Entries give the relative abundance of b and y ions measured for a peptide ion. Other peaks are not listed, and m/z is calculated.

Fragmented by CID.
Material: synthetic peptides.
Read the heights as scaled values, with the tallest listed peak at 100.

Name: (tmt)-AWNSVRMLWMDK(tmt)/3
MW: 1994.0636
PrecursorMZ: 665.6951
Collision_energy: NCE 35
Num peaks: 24
301.207 7 b(1)
376.276 49 y(1)
472.269 18 b(6) 2+
487.287 5 b(2)
491.303 14 y(2)
537.789 5 b(7) 2+
594.331 8 b(8) 2+
601.330 11 b(3)
604.828 2 y(7) 2+
622.343 23 y(3)
654.362 6 y(8) 2+
687.371 10 b(9) 2+
688.362 10 b(4)
697.878 5 y(9) 2+
752.891 5 b(10) 2+
754.899 3 y(10) 2+
787.430 6 b(5)
808.422 22 y(4)
810.405 100 b(11) 2+
847.939 26 y(11) 2+
921.507 36 y(5)
1052.547 8 y(6)
1187.656 2 b(8)
1373.735 1 b(9)

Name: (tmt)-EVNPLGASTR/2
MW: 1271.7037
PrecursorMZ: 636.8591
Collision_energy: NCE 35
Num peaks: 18
276.167 4 y(2)
359.213 62 b(1)
363.199 4 y(3)
434.236 4 y(4)
457.756 4 y(9) 2+
458.281 37 b(2)
491.257 18 y(5)
572.324 100 b(3)
604.341 12 y(6)
669.377 10 b(4)
701.394 75 y(7)
782.461 41 b(5)
815.437 59 y(8)
839.482 28 b(6)
910.520 42 b(7)
914.505 74 y(9)
997.552 17 b(8)
1098.599 15 b(9)

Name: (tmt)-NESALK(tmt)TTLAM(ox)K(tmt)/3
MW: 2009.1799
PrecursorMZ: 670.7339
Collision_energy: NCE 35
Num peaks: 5
551.337 50 b(6) 2+
652.385 100 b(8) 2+
708.927 100 b(9) 2+
744.409 100 b(5)
769.473 50 y(10) 2+

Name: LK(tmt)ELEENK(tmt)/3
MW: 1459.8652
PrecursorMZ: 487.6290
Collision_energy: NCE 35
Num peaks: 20
236.178 3 b(2) 2+
245.663 6 y(2) 2+
300.700 29 b(3) 2+
310.184 17 y(3) 2+
357.242 62 b(4) 2+
374.706 21 y(4) 2+
376.276 75 y(1)
421.763 74 b(5) 2+
431.248 16 y(5) 2+
471.349 54 b(2)
490.319 4 y(2)
495.769 5 y(6) 2+
543.306 39 b(7) 2+
600.392 73 b(3)
619.361 100 y(3)
674.398 3 y(7) 2+
713.476 41 b(4)
748.404 57 y(4)
842.518 20 b(5)
971.561 1 b(6)

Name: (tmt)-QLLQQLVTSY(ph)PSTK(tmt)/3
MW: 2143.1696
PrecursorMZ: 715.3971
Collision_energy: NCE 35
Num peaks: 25
331.208 15 y(4) 2+
358.229 2 b(1)
376.276 26 y(1)
452.723 3 y(5) 2+
471.313 4 b(2)
477.323 19 y(2)
496.239 9 y(6) 2+
546.762 25 y(7) 2+
564.355 5 y(3)
584.397 15 b(3)
596.297 8 y(8) 2+
661.408 100 y(4)
780.897 2 y(11) 2+
837.439 2 y(12) 2+
840.514 9 b(5)
893.981 2 y(13) 2+
904.438 10 y(5)
953.598 12 b(6)
991.470 6 y(6)
1052.667 37 b(7)
1092.518 8 y(7)
1153.714 15 b(8)
1191.586 1 y(8)
1240.746 2 b(9)
1483.776 3 b(10)

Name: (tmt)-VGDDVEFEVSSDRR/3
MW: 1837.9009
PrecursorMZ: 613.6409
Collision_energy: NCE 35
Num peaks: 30
175.119 7 y(1)
267.143 2 y(4) 2+
310.659 3 y(5) 2+
329.239 6 b(1)
331.220 30 y(2)
360.193 30 y(6) 2+
386.260 5 b(2)
424.715 5 y(7) 2+
446.247 3 y(3)
498.249 89 y(8) 2+
501.287 60 b(3)
533.279 5 y(4)
562.770 3 y(9) 2+
616.314 8 b(4)
620.311 2 y(5)
669.818 50 y(11) 2+
715.382 23 b(5)
719.379 8 y(6)
727.331 4 y(12) 2+
755.842 19 y(13) 2+
832.902 46 b(13) 2+
844.425 100 b(6)
848.422 4 y(7)
991.493 18 b(7)
995.490 2 y(8)
1120.536 39 b(8)
1219.604 4 b(9)
1306.636 2 b(10)
1508.695 100 b(12)
1510.677 5 y(13)

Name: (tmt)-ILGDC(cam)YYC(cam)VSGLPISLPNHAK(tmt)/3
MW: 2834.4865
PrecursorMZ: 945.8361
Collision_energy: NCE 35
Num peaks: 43
292.690 2 y(3) 2+
343.254 9 b(1)
349.711 4 y(4) 2+
376.276 37 y(1)
398.237 13 y(5) 2+
447.313 16 y(2)
454.779 2 y(6) 2+
456.338 9 b(2)
498.295 9 y(7) 2+
513.360 2 b(3)
554.837 2 y(8) 2+
584.372 13 y(3)
603.364 63 y(9) 2+
628.387 16 b(4)
659.906 7 y(10) 2+
688.417 16 y(11) 2+
698.415 6 y(4)
731.933 18 y(12) 2+
781.467 10 y(13) 2+
788.417 11 b(5)
795.467 100 y(5)
861.482 15 y(14) 2+
908.552 28 y(6)
951.481 21 b(6)
995.584 26 y(7)
1024.545 5 y(16) 2+
1104.561 14 y(17) 2+
1108.668 6 y(8)
1114.544 32 b(7)
1190.585 12 y(19) 2+
1195.098 10 b(19) 2+
1205.720 92 y(9)
1230.616 26 b(20) 2+
1247.127 11 y(20) 2+
1274.575 15 b(8)
1318.804 3 y(10)
1373.643 8 b(9)
1375.826 6 y(11)
1460.675 11 b(10)
1462.858 6 y(12)
1517.697 15 b(11)
1630.781 27 b(12)
1927.950 1 b(15)

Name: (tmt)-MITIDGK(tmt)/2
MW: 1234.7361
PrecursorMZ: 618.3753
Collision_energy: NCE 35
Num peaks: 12
361.211 25 b(1)
376.276 5 y(1)
433.297 100 y(2)
474.295 23 b(2)
548.324 16 y(3)
575.342 15 b(3)
661.408 12 y(4)
688.427 6 b(4)
762.456 33 y(5)
803.453 83 b(5)
860.475 3 b(6)
875.540 23 y(6)